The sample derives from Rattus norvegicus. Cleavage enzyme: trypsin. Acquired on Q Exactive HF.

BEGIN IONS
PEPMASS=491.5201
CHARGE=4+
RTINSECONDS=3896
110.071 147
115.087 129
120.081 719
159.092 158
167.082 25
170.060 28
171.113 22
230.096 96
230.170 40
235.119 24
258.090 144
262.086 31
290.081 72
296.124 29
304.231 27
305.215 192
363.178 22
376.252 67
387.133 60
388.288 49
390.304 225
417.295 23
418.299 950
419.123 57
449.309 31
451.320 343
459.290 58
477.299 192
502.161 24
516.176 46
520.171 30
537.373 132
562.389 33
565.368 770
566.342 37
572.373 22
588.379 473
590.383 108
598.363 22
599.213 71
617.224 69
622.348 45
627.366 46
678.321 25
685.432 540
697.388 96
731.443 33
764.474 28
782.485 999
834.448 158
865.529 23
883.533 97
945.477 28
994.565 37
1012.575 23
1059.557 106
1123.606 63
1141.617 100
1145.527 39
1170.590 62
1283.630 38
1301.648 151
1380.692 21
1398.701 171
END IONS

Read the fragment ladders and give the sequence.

The precursor ion (m/z 491.5201, charge 4+) has a neutral mass of 1962.051 Da.

With water plus a proton (19.018) as the starting point, the y ladder from the C-terminus reads:
y1 451.320: +432.302 = K(+304.21)
y2 588.379: +137.059 = H
y3 685.432: +97.053 = P
y4 782.485: +97.053 = P
y5 883.533: +101.048 = T
y6 1012.575: +129.042 = E
y7 1141.617: +129.042 = E
y8 1301.648: +160.031 = C(+57.02)
y9 1398.701: +97.053 = P
End of the y ladder to MH+: 564.36 = a gap that may be F + L/I, after taking off the terminal +304.21 (this step gives no order)

In the b series, reading runs from the N-terminus and begins at a proton (1.007):
b1 418.299: +417.292 = L/I with the terminal +304.21
b2 565.368: +147.069 = F

The spectrum is assigned to (+304.21)-LFPC(+57.02)EETPPHK(+304.21), calculated mass 1962.053 Da. Note that the steps do not separate L from I.

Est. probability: 0.99
What each peak is:
* 782.485 = y4
* 418.299 = b1
* 565.368 = b2
* 120.081 = F immonium
* 685.432 = y3
* 588.379 = y2
* 451.320 = y1
* 390.304 = a1
* 305.215 = tag ion
* 1398.701 = y9
* 1301.648 = y8
* 110.071 = H immonium
* 258.090 = PC(+57.02) internal
* 537.373 = a2
* 1141.617 = y7
* 883.533 = y5
* 230.096 = PC(+57.02)-CO internal
* 290.081 = C(+57.02)E internal
* 617.224 = PC(+57.02)EET internal
* 1123.606 = y7-H2O
* 387.133 = PC(+57.02)E internal
* 419.123 = C(+57.02)EE internal
* 516.176 = PC(+57.02)EE internal
* 1283.630 = y8-H2O
* 994.565 = y6-H2O
* 262.086 = C(+57.02)E-CO internal
* 520.171 = C(+57.02)EET internal
* 764.474 = y4-H2O
* 235.119 = PH internal
* 1012.575 = y6
* 865.529 = y5-H2O
* 1380.692 = y9-H2O